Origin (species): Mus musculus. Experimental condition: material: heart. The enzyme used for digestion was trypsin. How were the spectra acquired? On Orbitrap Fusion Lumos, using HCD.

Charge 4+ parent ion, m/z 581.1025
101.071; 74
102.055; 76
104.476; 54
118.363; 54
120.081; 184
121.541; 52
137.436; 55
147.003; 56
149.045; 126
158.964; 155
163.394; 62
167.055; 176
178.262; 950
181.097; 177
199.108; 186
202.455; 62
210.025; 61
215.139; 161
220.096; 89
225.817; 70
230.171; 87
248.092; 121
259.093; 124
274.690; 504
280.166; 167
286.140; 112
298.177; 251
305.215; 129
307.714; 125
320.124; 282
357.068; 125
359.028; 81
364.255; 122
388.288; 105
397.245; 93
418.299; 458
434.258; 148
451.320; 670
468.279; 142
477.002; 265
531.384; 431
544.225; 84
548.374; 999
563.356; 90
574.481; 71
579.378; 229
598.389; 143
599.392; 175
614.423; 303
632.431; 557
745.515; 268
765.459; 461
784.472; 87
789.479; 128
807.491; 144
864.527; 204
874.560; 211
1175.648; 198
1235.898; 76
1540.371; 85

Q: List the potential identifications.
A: [+304.2071]-IITLEEGDLILTGTPK[+304.2071] (99%)

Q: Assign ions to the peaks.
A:
ion	m/z
y1	451.32
y2	548.37
y2(2+)	274.69
y5	807.49
b1	418.30
b2	531.38
b3	632.43
b4	745.52
b5	874.56
b8	1175.65
y5-H2O	789.48
b3-H2O	614.42
internal TP-H2O	181.10
internal TP	199.11
internal IT	215.14
internal EE	259.09
internal GDL	286.14
Imm-E	102.06
whole tag	305.22

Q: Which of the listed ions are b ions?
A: b1, b2, b3, b4, b5 and b8.

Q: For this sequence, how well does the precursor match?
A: m/z (calc) = 581.1010; error = +2.5 ppm.

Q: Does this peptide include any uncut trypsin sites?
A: Missed sites: 0.